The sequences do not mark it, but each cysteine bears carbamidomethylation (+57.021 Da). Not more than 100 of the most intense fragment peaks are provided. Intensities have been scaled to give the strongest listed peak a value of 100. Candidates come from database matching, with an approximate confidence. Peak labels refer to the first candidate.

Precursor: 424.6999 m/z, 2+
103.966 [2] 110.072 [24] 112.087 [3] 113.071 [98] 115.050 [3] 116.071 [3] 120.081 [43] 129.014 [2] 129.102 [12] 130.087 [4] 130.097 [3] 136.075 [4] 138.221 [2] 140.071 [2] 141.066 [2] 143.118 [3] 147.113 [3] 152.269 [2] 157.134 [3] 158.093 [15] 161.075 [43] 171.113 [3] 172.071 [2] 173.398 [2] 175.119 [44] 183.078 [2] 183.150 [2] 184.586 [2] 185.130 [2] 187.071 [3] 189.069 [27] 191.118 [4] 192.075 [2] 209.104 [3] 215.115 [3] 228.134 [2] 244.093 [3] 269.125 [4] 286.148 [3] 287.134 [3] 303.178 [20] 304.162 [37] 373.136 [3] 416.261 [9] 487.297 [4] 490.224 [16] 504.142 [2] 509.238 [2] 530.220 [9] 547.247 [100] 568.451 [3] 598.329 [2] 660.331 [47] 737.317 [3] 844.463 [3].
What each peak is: y1 +R 175.119 | y2 +E 304.162 | y4 +GE 490.224 | y5 +G 547.247 | y6 +L 660.331 | b2 +GM 189.069 | y1-NH3 158.093 | y2-H2O 286.148 | y2-NH3 287.134 | y5-NH3 530.220 | a2 161.075 | internal GG 115.050 | internal LG-CO 143.118 | internal LG 171.113 | internal GE 187.071 | internal LGG 228.134 | internal GGE 244.093 | internal GGEE 373.136 | Imm-R-NH3 112.087
Peptide call: GMLGGEER
Estimated confidence: 99%
Share of listed intensity explained: 56%; Organism: Neurospora crassa

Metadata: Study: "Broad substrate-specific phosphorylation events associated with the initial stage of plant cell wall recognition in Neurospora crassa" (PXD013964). Taxon: Neurospora crassa. Experimental condition: strain: FGSC 2489; genotype: wild type; medium: Vogel's salts, pre-grown on 2% sucrose; treatment: D-galacturonic acid + L-rhamnose; dose: 1 mM each; time: 2 minute. Proteins were proteolysed with trypsin. Analysis was carried out on Q Exactive.